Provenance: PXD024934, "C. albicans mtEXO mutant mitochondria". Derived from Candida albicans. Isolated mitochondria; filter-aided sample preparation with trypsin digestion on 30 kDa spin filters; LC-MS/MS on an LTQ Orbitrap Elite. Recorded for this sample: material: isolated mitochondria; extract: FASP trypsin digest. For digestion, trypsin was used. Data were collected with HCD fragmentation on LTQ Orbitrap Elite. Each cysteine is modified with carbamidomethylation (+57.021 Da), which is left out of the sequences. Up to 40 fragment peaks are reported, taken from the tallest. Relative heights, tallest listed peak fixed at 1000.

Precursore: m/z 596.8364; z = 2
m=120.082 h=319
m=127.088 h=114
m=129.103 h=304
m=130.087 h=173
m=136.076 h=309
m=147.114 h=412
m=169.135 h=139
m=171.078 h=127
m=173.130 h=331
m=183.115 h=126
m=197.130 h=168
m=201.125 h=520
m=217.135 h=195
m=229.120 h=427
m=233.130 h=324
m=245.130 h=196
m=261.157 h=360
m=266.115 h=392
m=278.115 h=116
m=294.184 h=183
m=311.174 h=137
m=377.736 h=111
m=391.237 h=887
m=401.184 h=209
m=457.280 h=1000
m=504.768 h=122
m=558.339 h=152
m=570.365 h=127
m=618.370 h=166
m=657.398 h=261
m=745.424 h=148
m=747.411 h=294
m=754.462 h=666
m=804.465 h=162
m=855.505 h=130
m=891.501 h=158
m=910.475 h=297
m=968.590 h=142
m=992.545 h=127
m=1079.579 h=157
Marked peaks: 120.082 [imm F]; 129.103 [y1-H2O]; 130.087 [y1-NH3]; 147.114 [y1]; 173.130 [a2]; 183.115 [b2-H2O]; 201.125 [b2]; 261.157 [y2]; 311.174 [internal PVN]; 457.280 [y4]; 570.365 [y5]; 657.398 [y6]; 804.465 [y7]; 891.501 [y8]; 992.545 [y9]; 1079.579 [y10]
Peptide: ISTSFSLPVNK, 99%
Chemical formula: C54H89N13O17
Calculated monoisotopic mass: 1191.6499 Da
Precursor error: +7.0 ppm
Matched intensity: 44%
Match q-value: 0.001
Protein: Mitochondrial 37S ribosomal protein MRP1 (CAALFM_C301850WA, A0A1D8PJB1)